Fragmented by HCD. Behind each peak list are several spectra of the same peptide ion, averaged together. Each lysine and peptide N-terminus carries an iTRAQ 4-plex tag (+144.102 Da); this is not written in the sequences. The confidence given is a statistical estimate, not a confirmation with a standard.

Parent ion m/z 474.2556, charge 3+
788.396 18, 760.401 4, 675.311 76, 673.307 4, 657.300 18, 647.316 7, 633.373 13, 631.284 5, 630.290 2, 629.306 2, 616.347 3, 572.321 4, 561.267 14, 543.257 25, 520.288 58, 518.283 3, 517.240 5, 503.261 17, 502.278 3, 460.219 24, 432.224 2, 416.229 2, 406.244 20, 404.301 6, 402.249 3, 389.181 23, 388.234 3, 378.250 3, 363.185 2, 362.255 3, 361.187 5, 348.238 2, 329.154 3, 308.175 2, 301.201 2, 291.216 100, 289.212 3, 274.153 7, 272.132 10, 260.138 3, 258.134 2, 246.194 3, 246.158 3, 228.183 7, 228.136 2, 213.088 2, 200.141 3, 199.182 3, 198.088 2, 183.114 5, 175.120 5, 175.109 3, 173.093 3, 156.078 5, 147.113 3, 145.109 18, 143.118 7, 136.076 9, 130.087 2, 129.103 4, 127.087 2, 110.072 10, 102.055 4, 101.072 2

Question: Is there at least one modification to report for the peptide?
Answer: No modifications to list.

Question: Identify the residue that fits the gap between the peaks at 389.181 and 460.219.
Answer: Spacing 71.038 -> alanine (A), residue mass 71.037.

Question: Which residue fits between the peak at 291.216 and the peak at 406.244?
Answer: Gap of 115.028 observed, consistent with residue mass 115.027 for aspartate (D).

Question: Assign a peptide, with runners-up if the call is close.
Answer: EDATNLLNDK
Match confidence: very high, 99%

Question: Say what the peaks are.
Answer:
  102.06 imm E
  145.11 cleaved tag
  173.09 AT internal
  200.14 NL-CO internal
  228.14 NL internal
  246.16 a1
  274.15 b1
  291.22 y1
  361.19 a2
  388.23 y2-H2O
  389.18 b2
  406.24 y2
  432.22 a3
  460.22 b3
  502.28 y3-H2O
  503.26 y3-NH3
  520.29 y3
  543.26 b4-H2O
  561.27 b4
  616.35 y4-NH3
  633.37 y4
  647.32 a5
  657.30 b5-H2O
  675.31 b5
  760.40 a6
  788.40 b6